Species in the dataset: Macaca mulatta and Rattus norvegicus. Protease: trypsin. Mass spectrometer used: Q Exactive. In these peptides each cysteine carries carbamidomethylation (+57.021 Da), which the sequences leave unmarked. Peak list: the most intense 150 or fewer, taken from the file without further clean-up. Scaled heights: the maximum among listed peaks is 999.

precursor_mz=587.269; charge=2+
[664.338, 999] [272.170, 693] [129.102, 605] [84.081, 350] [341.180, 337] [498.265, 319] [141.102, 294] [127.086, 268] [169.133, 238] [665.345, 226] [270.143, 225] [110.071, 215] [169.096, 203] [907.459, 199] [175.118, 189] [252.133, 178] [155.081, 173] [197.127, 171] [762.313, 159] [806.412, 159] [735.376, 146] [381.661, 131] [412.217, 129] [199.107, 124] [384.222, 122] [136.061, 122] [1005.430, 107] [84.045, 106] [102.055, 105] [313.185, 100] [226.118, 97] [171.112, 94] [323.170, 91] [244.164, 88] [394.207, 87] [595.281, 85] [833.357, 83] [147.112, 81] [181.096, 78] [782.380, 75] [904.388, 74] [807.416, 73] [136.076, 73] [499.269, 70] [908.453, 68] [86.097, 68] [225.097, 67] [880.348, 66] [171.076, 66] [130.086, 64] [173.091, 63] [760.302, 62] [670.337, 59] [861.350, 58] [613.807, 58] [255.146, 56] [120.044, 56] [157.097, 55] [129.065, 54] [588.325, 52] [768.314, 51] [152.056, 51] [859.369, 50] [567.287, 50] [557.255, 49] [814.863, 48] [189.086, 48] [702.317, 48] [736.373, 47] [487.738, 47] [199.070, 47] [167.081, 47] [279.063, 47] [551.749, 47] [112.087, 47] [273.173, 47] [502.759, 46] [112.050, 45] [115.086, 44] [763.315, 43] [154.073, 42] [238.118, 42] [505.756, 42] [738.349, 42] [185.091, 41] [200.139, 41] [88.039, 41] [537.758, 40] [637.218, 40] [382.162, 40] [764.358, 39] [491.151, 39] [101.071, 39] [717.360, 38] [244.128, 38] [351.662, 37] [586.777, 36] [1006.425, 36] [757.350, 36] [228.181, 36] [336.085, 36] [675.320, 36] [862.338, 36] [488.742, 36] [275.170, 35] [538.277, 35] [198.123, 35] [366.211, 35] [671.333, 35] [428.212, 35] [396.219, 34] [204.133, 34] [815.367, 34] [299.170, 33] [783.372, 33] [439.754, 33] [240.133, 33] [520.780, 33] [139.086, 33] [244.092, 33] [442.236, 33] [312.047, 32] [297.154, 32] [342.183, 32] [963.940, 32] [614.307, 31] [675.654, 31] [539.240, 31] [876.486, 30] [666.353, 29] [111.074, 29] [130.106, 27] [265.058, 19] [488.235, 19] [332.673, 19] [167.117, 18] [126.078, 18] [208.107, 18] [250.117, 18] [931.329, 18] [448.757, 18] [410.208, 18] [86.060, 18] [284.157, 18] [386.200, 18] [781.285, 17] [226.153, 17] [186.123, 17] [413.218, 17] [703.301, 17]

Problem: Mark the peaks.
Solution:
664.338  y6-H3PO4
272.170  y2
341.180  b4
498.265  y4
141.102  a2
665.345  y6-H3PO4 iso1
270.143  b3
169.096  b2
907.459  y9-H3PO4
175.118  y1
252.133  b3-H2O
155.081  internal TA-H2O
762.313  y6
806.412  y8-H3PO4
735.376  y7-H3PO4
381.661  y6^2
412.217  b5
199.107  internal PT
384.222  a5
1005.430  y9
84.045  imm E-H2O
102.055  imm E
313.185  a4
226.118  internal TAA-H2O
171.112  internal PT-CO
323.170  b4-H2O
394.207  b5-H2O
833.357  y7
181.096  internal PT-H2O
904.388  y8
807.416  y8-H3PO4 iso1
499.269  y4 iso1
173.091  internal TA
255.146  y2-NH3
567.287  y5-H3PO4
736.373  y7-H3PO4 iso1
551.749  y10^2
112.087  imm R-NH3
273.173  y2 iso1
502.759  y10-H3PO4^2
763.315  y6 iso1
382.162  y6^2 iso1
491.151  internal PS(ph)PE
244.128  internal TAA
1006.425  y9 iso1
538.277  precursor-H3PO4^2
240.133  internal AAP
342.183  b4 iso1
666.353  y6-H3PO4 iso2
265.058  internal PS(ph)
332.673  y6-H3PO4^2
413.218  b5 iso1

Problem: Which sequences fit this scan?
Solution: APTAAPS(ph)PEPR (confidence 99%)

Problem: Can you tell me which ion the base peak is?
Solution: m/z 664.338 is assigned as y6-H3PO4, that is, the last 6 residues (PSPEPR), charge 1+ after loss of phosphoric acid.

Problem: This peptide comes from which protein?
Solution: Scaffold attachment factor B1 (Safb, O88453, Rattus norvegicus), residues 360 to 370 (shared; other genes: 1).

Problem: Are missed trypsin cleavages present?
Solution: It has none.

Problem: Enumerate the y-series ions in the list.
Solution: y1, y2, y4, y6, y7, y8, y9 and y10.